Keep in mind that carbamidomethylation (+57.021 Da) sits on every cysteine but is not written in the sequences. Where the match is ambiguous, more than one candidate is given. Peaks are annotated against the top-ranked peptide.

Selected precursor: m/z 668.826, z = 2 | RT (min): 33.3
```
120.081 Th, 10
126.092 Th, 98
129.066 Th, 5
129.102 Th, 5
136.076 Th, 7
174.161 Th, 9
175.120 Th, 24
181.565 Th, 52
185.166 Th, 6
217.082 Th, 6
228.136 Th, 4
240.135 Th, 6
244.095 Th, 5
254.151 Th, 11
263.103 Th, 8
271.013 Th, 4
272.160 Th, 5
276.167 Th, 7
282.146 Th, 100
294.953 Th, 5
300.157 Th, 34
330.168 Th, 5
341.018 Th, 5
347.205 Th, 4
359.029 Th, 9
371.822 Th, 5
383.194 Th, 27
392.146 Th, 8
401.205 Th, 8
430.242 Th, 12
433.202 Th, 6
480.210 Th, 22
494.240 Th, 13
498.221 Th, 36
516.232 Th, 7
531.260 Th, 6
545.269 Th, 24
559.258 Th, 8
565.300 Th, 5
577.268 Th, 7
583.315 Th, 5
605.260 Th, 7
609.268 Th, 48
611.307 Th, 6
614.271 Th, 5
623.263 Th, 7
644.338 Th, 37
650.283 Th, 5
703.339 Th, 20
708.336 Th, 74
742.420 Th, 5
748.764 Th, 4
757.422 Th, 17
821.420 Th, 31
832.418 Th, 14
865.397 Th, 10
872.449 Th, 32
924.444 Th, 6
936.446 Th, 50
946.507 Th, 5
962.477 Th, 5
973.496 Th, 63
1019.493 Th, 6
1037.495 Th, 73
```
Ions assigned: 175.12: y1+ | 276.17: y2+ | 347.21: y3+ | 494.24: y4+ | 609.27: y5+ | 708.34: y6+ | 821.42: y7+ | 936.45: y8+ | 1037.50: y9+ | 300.16: b2+ | 401.21: b3+ | 516.23: b4+ | 430.24: y4-CH4SO+ | 545.27: y5-CH4SO+ | 644.34: y6-CH4SO+ | 757.42: y7-CH4SO+ | 872.45: y8-CH4SO+ | 973.50: y9-CH4SO+ | 1019.49: y9-H2O+ | 282.15: b2-H2O+ | 383.19: b3-H2O+ | 498.22: b4-H2O+ | 611.31: b5-H2O+ | 272.16: a2+ | 217.08: internal-TD | 330.17: internal-TDI | 126.09: immonium K(ac)-NH3
Possible identities:
1. EK(+42.01)TDIVDM(+15.99)ATR (prob. 98%)
Modified residues: acetylation on K2 and oxidation on M8
Cleavages seen: 9 of 10
Species: Saccharomyces cerevisiae
Measured neutral mass: 1335.637 Da
Residues whose order the peaks leave open: E1-K2

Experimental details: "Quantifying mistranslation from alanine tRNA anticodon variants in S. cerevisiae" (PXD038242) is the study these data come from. The sample analysed here came from Saccharomyces cerevisiae. Protein cleavage by trypsin. The spectra come from Orbitrap Eclipse, and fragmentation was by HCD.